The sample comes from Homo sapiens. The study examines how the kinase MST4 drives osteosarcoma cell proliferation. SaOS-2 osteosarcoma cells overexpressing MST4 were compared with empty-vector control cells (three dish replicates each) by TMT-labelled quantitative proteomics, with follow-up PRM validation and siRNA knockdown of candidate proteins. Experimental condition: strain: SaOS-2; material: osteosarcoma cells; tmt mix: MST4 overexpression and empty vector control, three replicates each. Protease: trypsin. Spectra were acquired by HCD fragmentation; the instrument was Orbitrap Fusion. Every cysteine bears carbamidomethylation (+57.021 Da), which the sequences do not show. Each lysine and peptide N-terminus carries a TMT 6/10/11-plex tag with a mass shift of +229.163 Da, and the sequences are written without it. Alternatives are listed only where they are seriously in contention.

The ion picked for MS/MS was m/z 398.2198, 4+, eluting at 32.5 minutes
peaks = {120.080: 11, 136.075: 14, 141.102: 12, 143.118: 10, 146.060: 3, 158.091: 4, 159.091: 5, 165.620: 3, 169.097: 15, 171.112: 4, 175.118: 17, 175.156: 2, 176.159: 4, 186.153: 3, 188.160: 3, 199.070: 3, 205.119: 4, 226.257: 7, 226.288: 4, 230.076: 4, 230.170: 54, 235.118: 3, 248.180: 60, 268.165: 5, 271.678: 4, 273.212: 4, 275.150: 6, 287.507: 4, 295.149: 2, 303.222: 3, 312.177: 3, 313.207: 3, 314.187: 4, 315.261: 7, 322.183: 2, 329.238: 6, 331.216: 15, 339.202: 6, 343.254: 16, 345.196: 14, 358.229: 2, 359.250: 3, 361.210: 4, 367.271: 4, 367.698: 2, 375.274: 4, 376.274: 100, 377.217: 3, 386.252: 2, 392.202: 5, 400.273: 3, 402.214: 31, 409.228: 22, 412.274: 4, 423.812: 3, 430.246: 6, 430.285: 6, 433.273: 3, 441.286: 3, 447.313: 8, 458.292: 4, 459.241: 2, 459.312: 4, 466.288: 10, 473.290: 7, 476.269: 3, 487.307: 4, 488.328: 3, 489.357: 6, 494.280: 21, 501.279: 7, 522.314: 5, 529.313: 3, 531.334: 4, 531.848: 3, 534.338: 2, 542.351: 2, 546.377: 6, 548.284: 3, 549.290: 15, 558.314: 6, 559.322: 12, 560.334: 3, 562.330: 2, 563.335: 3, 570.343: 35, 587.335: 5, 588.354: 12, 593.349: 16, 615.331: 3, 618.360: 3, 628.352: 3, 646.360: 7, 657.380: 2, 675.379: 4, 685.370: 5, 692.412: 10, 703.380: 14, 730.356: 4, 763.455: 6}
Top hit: DGVGGDPAVALPHR - 99%
Modified residues: only the fixed ones
Chemical formula: C66[13C]4H113N20[15N]O21
Calculated mass: 1588.8524 Da
Precursor error: -1.5 ppm
Explained intensity: 29%
Bond coverage: 13 of 13
Source protein: Protein ERGIC-53 (LMAN1, P49257)
Taxon: Homo sapiens
Neutral mass: 1588.850 Da
Specificity: one end was not made by the enzyme
Stretches of unproven order: none
Assigned peaks: y1-NH3 158.091; y1 175.118; y3 2+ 205.119; int(GGD) 230.076; whole tag 230.170; int(PAV) 268.165; y8 3+ 287.507; y2-NH3 295.149; y2 312.177; int(PAVA) 339.202; b1 345.196; y3-NH3 392.202; b2 402.214; y3 409.228; a3 473.290; b3 501.279; y4 522.314; b4 558.314; a5 587.335; y5 593.349; b5 615.331; y6 692.412; b6 730.356; y7 763.455